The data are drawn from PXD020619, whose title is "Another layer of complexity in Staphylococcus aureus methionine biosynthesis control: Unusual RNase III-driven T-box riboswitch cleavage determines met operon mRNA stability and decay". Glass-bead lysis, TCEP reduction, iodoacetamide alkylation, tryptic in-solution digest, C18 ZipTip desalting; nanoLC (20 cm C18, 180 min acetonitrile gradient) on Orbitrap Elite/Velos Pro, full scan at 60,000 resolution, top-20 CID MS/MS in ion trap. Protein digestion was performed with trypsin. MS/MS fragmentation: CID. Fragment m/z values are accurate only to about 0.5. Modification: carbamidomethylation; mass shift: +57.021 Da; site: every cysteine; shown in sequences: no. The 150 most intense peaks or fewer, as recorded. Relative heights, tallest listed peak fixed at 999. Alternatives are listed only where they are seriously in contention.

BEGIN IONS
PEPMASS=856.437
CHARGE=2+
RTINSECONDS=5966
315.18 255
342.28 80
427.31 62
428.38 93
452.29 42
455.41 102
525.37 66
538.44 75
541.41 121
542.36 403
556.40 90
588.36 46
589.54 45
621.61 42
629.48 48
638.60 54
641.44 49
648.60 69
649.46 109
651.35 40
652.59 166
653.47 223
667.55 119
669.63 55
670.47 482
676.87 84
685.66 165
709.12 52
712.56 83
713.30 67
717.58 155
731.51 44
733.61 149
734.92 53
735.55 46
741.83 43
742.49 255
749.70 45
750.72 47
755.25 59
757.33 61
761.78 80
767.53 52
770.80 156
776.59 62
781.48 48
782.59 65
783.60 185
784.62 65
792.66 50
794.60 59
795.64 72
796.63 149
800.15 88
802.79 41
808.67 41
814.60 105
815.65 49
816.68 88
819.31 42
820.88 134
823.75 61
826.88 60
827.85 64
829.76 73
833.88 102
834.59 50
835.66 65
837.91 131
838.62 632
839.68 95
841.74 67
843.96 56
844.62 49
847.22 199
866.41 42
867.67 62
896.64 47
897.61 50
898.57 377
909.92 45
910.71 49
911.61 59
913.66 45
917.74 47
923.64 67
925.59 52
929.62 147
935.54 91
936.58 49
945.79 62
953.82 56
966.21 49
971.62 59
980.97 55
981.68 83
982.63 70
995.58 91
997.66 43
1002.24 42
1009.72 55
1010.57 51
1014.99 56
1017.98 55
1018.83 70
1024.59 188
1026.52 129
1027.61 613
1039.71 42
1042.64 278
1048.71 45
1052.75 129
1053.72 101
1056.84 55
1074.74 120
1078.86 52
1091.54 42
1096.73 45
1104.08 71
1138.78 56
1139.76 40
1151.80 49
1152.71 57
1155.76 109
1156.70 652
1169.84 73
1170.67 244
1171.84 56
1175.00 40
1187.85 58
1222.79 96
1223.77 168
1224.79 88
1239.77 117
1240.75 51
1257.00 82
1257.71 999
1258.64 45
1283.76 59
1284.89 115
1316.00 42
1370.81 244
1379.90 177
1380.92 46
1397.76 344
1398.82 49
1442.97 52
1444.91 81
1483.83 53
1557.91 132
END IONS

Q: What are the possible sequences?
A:
1) EVLLTEEDIQNICK(+8), 99%

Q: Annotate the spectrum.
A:
y2	315.18
b3	342.28
a4	427.31
y3	428.38
b4	455.41
y4-NH3	525.37
b5-H2O	538.44
y4	542.36
b5	556.40
y5-NH3	653.47
b6-H2O	667.55
y5	670.47
y12++	742.49
y6	783.60
y6 isotope	784.62
b7	814.60
b7 isotope	815.65
y7	898.57
b8-H2O	911.61
b8	929.62
b9-H2O	1024.59
y8	1027.61
b9	1042.64
b10-H2O	1152.71
y9	1156.70
b10	1170.67
b10 isotope	1171.84
y10	1257.71
y10 isotope	1258.64
y11	1370.81
b12-H2O	1379.90
b12-H2O isotope	1380.92
b12	1397.76
b12 isotope	1398.82
y12	1483.83
b13	1557.91

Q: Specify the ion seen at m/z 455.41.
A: m/z 455.41 is assigned as b4, that is, the first 4 residues (EVLL), charge 1+.

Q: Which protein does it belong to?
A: Hypoxanthine-guanine phosphoribosyltransferase (hpt, P65827), residues 7 to 20.

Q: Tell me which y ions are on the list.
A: y2, y3, y4, y5, y6, y7, y8, y9, y10, y11 and y12.